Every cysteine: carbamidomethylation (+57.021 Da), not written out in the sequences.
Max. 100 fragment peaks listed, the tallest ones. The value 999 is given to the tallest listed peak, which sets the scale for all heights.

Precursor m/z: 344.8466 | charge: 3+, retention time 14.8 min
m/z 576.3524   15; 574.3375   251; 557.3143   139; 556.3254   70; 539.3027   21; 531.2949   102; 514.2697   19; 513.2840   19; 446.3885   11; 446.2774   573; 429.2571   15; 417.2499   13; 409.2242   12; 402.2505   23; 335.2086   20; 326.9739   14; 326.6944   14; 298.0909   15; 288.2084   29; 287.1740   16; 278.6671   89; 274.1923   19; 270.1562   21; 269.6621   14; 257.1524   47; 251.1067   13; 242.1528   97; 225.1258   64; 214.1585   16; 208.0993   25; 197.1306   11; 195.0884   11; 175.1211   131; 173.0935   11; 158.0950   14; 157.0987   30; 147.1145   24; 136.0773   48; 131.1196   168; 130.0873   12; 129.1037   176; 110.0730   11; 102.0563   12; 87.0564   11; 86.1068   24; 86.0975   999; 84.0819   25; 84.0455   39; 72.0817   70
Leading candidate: none found
Measured neutral mass: 1031.518 Da

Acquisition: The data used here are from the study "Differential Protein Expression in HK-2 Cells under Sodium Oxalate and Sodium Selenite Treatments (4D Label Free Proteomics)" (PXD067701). Sample: Homo sapiens. The sample: strain: HK-2; material: cells; treatment: sodium oxalate. Proteins were proteolysed with trypsin. Fragmentation was carried out by HCD, with Q Exactive as the instrument.